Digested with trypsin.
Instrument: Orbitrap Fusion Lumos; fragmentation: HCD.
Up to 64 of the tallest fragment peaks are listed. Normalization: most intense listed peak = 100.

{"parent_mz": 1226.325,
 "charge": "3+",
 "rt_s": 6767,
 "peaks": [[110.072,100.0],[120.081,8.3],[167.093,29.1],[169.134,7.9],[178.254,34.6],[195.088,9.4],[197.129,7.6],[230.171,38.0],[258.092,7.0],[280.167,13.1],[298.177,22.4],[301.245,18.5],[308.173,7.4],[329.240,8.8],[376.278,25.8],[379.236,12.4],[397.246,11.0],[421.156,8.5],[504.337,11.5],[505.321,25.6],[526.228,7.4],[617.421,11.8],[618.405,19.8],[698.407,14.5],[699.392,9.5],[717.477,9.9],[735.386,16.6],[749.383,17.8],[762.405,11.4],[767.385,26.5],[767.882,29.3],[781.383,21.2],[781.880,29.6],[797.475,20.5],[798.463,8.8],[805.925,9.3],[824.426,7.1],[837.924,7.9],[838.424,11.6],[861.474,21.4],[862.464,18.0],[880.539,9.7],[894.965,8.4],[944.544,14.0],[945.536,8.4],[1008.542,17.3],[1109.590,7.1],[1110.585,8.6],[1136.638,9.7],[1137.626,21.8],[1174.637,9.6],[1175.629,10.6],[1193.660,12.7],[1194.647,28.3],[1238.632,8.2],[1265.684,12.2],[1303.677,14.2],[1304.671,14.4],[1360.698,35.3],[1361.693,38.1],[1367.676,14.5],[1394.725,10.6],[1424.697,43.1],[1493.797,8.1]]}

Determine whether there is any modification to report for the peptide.
Yes. Mods: a TMT 6/10/11-plex tag on the N-terminus, oxidation on M3, carbamidomethylation on C24, deamidation on Q28 and a TMT 6/10/11-plex tag on K29.

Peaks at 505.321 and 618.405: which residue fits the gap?
A difference of 113.084 is observed; it matches leucine or isoleucine (L/I), residue mass 113.084.

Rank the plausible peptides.
(tmt)-VGM(ox)TQVFTEEGHLIPVTVVEAGPC(cam)YVIQ(deam)K(tmt) (0.98)

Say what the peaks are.
110.07 is immonium H, 120.08 is immonium F, 167.09 is internal GH-CO, 169.13 is internal PV-CO, 195.09 is internal GH, 197.13 is internal PV, 230.17 is whole tag, 258.09 is internal PC(cam), 280.17 is internal PVT-H2O, 298.18 is internal PVT, 301.25 is a1, 308.17 is internal GHL, 329.24 is b1, 376.28 is y1, 397.25 is internal PVTV, 421.16 is internal PC(cam)Y, 505.32 is y2, 618.41 is y3, 698.41 is b5-CH4SO, 717.48 is y4, 762.41 is b5, 781.38 is b12++, 781.88 is b12++ iso1, 797.48 is b6-CH4SO, 837.92 is b13++, 838.42 is b13++ iso1, 861.47 is b6, 880.54 is y5, 944.54 is b7-CH4SO, 1008.54 is b7, 1109.59 is b8, 1110.59 is b8 iso1, 1137.63 is y7, 1174.64 is b9-CH4SO, 1194.65 is y8, 1238.63 is b9, 1265.68 is y9, 1303.68 is b10-CH4SO, 1304.67 is b10-CH4SO iso1, 1360.70 is b11-CH4SO, 1361.69 is b11-CH4SO iso1, 1367.68 is b10, 1394.73 is y10, 1424.70 is b11, 1493.80 is y11

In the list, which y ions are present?
y1, y2, y3, y4, y5, y7, y8, y9, y10 and y11.